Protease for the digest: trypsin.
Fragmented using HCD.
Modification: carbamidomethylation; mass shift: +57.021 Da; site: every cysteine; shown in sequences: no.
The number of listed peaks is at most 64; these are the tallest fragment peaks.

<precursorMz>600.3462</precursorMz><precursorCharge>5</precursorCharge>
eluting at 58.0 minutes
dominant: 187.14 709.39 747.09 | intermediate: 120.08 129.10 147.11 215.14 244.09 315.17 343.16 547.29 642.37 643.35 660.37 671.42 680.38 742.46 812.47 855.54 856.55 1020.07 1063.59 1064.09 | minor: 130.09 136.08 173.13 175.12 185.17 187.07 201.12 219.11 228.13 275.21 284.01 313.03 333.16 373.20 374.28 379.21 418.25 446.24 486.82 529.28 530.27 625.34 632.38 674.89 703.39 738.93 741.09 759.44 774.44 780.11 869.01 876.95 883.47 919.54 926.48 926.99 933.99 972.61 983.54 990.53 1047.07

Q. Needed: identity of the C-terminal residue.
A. Lysine, i.e. K.

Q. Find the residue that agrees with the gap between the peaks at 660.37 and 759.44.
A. Measured gap 99.07 versus residue mass 99.07: a match to valine (V).

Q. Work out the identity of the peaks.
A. 147.11 = y1 +K; 275.21 = y2 +K; 374.28 = y3 +V; 486.82 = y8(2+); 674.89 = y12(2+); 738.93 = y13(2+) +K; 812.47 = y14(2+) +F; 869.01 = y15(2+) +L; 919.54 = y16(2+) +T; 642.37 = y17(3+) +S; 1020.07 = y19(2+) +GG; 680.38 = y19(3+); 1063.59 = y20(2+) +S; 709.39 = y20(3+); 747.09 = y21(3+) +L; 780.11 = y22(3+) +V; 215.14 = b2 +TL; 547.29 = b5 +FAN; 660.37 = b6 +I; 759.44 = b7 +V; 129.10 = y1-18; 130.09 = y1-17; 529.28 = b5-18; 643.35 = b6-17; 187.14 = a2; 632.38 = a6; 173.13 = internal-LS-28; 201.12 = internal-LS; 219.11 = internal-FA; 228.13 = internal-NI; 315.17 = internal-LSGG; 333.16 = internal-FAN; 446.24 = internal-LFAN; 120.08 = imm F; 1064.09 = y20(2+) iso1

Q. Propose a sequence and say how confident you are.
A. TLFANIVLSGGSTLFKGFGDRLLSEVKK - probable, 90%

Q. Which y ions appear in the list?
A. y1, y2, y3, y8, y12, y13, y14, y15, y16, y17, y19, y20, y21 and y22.